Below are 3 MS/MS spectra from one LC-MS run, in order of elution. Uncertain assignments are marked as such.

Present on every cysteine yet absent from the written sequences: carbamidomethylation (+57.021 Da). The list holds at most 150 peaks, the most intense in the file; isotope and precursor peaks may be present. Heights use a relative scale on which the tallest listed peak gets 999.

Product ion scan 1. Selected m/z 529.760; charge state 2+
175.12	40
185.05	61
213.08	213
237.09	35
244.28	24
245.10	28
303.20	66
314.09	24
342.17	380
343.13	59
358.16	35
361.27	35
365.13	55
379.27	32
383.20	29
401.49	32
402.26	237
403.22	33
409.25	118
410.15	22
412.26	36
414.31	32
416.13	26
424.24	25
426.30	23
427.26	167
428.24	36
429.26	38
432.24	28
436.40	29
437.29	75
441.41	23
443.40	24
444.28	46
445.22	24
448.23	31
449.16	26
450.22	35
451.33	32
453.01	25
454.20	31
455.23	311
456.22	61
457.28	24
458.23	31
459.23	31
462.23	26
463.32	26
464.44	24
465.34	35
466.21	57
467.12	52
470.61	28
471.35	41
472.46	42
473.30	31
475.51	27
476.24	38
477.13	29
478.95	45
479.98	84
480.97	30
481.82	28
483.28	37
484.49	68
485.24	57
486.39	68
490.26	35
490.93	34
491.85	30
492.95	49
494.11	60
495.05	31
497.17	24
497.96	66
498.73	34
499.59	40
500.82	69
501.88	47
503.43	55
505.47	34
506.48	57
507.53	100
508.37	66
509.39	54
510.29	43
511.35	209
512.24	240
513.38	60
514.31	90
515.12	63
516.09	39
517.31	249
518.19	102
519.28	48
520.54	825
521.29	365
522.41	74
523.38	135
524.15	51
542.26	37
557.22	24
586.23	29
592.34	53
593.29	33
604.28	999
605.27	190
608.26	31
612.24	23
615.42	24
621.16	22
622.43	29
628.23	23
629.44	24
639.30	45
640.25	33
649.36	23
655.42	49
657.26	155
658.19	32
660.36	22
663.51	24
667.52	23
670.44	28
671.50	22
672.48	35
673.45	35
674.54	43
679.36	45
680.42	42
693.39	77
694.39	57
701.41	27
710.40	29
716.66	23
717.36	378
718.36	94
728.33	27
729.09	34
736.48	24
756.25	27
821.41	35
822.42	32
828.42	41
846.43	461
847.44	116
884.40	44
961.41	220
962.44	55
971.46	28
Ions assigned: {"175.12": "y1 +R", "303.20": "y2 +Q", "402.26": "y3 +V", "517.31": "y4 +D", "604.28": "y5 +S", "717.36": "y6 +I", "846.43": "y7 +E", "961.41": "y8 +D", "213.08": "b2 +PD", "342.17": "b3 +E", "455.23": "b4 +I", "542.26": "b5 +S", "657.26": "b6 +D", "884.40": "b8 +VQ", "828.42": "y7-H2O", "639.30": "b6-H2O", "185.05": "a2", "314.09": "a3", "427.26": "a4", "520.54": "parent-H2O 2+", "403.22": "y3 isotope", "456.22": "b4 isotope", "518.19": "y4 isotope", "605.27": "y5 isotope", "658.19": "b6 isotope", "718.36": "y6 isotope", "847.44": "y7 isotope", "962.44": "y8 isotope"}
Top candidate: PDEISDVQR (almost certain)

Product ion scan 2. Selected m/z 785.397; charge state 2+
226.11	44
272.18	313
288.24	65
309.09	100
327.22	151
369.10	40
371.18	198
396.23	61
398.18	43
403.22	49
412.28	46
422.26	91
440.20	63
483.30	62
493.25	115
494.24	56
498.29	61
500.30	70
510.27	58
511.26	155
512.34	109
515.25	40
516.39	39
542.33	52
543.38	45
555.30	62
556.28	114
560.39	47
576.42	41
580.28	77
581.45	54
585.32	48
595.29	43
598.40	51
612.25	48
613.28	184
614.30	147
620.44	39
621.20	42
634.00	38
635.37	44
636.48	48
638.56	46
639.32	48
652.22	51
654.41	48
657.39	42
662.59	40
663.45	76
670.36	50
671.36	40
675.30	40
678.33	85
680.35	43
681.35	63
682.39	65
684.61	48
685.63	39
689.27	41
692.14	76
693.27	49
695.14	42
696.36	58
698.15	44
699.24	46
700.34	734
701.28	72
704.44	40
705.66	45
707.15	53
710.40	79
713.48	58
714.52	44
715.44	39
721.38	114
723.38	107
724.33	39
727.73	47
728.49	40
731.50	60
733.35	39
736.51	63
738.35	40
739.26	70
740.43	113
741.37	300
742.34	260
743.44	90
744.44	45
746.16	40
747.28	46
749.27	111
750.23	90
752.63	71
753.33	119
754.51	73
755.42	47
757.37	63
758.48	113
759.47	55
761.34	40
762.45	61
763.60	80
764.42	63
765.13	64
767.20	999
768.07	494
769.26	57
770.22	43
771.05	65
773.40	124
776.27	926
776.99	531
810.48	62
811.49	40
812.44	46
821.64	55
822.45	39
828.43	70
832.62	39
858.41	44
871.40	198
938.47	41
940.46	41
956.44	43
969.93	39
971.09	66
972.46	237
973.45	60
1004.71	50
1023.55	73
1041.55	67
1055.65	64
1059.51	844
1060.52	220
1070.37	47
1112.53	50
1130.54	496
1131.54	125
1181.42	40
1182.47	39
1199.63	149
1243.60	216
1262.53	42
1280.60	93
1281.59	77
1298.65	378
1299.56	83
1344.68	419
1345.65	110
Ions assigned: {"272.18": "y2 +PR", "371.18": "y3 +V", "500.30": "y4 +E", "614.30": "y5 +N", "742.34": "y6 +Q", "871.40": "y7 +E", "972.46": "y8 +T", "1059.51": "y9 +S", "1130.54": "y10 +A", "1243.60": "y11 +L", "1344.68": "y12 +T", "226.11": "b2 +PQ", "327.22": "b3 +T", "440.20": "b4 +L", "511.26": "b5 +A", "598.40": "b6 +S", "828.43": "b8 +TE", "956.44": "b9 +Q", "1199.63": "b11 +NE", "1298.65": "b12 +V", "1112.53": "y10-H2O", "613.28": "y11-H2O 2+", "309.09": "b3-H2O", "422.26": "b4-H2O", "493.25": "b5-H2O", "580.28": "b6-H2O", "681.35": "b7-H2O", "682.39": "b7-NH3", "810.48": "b8-H2O", "938.47": "b9-H2O", "1280.60": "b12-H2O", "412.28": "a4", "776.27": "parent-H2O 2+", "743.44": "y6 isotope", "811.49": "b8-H2O isotope", "973.45": "y8 isotope", "1060.52": "y9 isotope", "1131.54": "y10 isotope", "1299.56": "b12 isotope", "1345.65": "y12 isotope"}
Top candidate: PQTLASTEQNEVPR (almost certain)

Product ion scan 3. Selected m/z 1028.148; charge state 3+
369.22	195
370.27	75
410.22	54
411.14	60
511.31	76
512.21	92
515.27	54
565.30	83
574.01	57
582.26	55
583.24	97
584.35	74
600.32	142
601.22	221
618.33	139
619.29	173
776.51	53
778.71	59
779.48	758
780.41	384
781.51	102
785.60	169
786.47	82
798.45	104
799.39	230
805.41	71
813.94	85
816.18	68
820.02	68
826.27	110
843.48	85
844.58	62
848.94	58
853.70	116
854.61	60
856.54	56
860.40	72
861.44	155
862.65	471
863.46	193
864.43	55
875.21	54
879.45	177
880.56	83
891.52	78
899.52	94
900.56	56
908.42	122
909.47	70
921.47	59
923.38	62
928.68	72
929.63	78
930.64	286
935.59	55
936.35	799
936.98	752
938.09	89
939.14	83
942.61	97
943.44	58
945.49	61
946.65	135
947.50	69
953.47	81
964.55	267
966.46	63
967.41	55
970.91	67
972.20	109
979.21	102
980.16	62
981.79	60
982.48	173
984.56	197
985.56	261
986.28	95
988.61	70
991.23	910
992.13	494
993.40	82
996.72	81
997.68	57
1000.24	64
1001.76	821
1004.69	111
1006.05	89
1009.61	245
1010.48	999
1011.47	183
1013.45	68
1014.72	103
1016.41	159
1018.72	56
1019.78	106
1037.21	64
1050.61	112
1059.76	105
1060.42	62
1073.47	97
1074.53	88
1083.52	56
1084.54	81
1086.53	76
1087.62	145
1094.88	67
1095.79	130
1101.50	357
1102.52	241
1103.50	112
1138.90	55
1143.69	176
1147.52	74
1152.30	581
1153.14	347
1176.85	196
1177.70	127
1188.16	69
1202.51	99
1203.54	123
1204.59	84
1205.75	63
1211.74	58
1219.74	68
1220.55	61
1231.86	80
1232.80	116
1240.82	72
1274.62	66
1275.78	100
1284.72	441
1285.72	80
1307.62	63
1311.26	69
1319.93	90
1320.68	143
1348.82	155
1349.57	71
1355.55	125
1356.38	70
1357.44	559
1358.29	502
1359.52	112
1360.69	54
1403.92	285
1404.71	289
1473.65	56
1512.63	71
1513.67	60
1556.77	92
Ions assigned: {"369.22": "y3 +PPR", "779.48": "y7", "908.42": "y8 +E", "1009.61": "y9 +T", "1203.54": "y11 +GH", "1274.62": "y12 +A", "785.60": "y15 2+ +PPT", "813.94": "y16 2+ +G", "862.65": "y17 2+ +P", "942.61": "y18 2+ +C", "991.23": "y19 2+ +P", "1059.76": "y20 2+ +H", "1176.85": "y22 2+ +YA", "1319.93": "y25 2+ +ASQ", "1355.55": "y26 2+ +A", "1403.92": "y27 2+ +P", "936.35": "y27 3+", "515.27": "b6", "964.55": "b10", "1101.50": "b11 +H", "1512.63": "b15", "1037.21": "b21 2+", "1087.62": "b22 2+ +T", "1152.30": "b23 2+ +E", "1357.44": "b27 2+", "891.52": "y8-NH3", "1083.52": "b11-H2O", "1084.54": "b11-NH3", "780.41": "y7 isotope", "909.47": "y8 isotope", "1102.52": "b11 isotope", "1204.59": "y11 isotope", "1513.67": "b15 isotope"}
Top candidate: AGFPAASQYAHPCPGPPTAGHTEPPSEPPR as its M+1 isotope (about even); alternatively AGFPAASQYAHPCPGPPTAGHTEPPSEPPR(+0.98) (less likely)
Deamidation and a 13C precursor both add about 1 Da.

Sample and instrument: The sample: run type: standard; material: synthetic tryptic peptide pool. Instrument: Orbitrap Fusion ETD; fragmentation: CID. Fragments were measured at unit resolution, so match them within 0.5 m/z. Origin: chemical peptide synthesis.